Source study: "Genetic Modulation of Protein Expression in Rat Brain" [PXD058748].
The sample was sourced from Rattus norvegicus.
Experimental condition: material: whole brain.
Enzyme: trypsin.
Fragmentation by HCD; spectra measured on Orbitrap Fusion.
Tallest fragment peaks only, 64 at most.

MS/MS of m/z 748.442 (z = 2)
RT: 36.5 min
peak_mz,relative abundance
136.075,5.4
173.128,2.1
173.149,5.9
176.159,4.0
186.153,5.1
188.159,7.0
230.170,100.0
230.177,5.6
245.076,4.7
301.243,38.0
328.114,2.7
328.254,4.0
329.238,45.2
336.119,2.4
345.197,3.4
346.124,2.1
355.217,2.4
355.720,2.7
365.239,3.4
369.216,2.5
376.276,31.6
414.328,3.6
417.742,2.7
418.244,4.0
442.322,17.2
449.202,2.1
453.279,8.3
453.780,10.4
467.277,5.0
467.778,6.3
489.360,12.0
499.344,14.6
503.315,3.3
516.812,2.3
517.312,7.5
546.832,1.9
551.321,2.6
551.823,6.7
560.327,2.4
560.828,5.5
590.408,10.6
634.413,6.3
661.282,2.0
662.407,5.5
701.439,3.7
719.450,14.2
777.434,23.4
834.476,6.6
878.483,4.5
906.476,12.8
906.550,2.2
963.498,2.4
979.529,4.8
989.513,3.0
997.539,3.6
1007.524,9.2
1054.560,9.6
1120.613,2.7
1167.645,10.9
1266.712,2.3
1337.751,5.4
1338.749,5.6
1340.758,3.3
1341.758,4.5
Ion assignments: y1 +K[TMT6plex] = 376.28; y2 +I = 489.36; y3 +T = 590.41; y4 +E = 719.45; y5 +D = 834.48; y5++ = 417.74; y6 +Y = 997.54; y7 +G = 1054.56; y8 +L = 1167.65; b1 +[TMT6plex]-V = 329.24; b2 +L = 442.32; b3 +G = 499.34; b4 +Y = 662.41; b5 +D = 777.43; b6 +E = 906.48; b7 +T = 1007.52; b8 +I = 1120.61; y4-H2O = 701.44; y6-H2O = 979.53; b7-H2O = 989.51; a1 = 301.24; a2 = 414.33; a4 = 634.41; a6 = 878.48; internal DE = 245.08; internal DET-H2O = 328.11; internal GYD = 336.12; internal DET = 346.12; internal LGYD = 449.20; immonium Y = 136.08; whole tag = 230.17
ID: [TMT6plex]-VLGYDETIK[TMT6plex] (0.99)
Theoretical neutral mass: 1494.8699 Da
Share of listed intensity explained: 75%
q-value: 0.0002
Residues the ladder does not order: none